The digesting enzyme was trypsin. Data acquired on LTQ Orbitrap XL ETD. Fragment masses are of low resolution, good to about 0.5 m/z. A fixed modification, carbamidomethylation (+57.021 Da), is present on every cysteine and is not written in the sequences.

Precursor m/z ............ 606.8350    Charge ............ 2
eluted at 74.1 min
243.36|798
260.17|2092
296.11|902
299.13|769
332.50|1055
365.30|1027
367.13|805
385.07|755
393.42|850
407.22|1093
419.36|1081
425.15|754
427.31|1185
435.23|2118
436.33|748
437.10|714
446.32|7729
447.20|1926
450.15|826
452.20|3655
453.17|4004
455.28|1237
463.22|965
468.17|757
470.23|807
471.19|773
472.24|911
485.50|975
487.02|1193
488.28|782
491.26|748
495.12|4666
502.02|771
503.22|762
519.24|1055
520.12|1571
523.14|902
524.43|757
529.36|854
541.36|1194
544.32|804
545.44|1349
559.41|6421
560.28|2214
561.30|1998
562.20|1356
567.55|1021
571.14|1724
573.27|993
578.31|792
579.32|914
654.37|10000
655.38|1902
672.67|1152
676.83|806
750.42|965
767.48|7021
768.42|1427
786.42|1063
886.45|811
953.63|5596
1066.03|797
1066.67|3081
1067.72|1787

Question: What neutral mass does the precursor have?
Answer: 1211.655 Da, obtained as 2 × (m/z − 1.00728).

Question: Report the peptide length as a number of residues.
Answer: 10 amino acid residues.

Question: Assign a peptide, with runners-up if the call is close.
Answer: (-17.03)-QISDNLLWIK (99%)

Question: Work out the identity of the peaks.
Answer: 654.37 = b6; 446.32 = y3; 767.48 = b7; 559.41 = y4; 953.63 = b8; 495.12 = y8++; 1066.67 = b9; 560.28 = y4 M+1; 260.17 = y2; 447.20 = y3 M+1; 655.38 = b6 M+1; 1067.72 = b9 M+1; 768.42 = b7 M+1; 541.36 = b5 or y4-H2O; 427.31 = b4; 672.67 = y5; 786.42 = y6; 750.42 = b7-NH3; 243.36 = y2-NH3

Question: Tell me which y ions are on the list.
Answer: y2, y3, y4, y5, y6 and y8.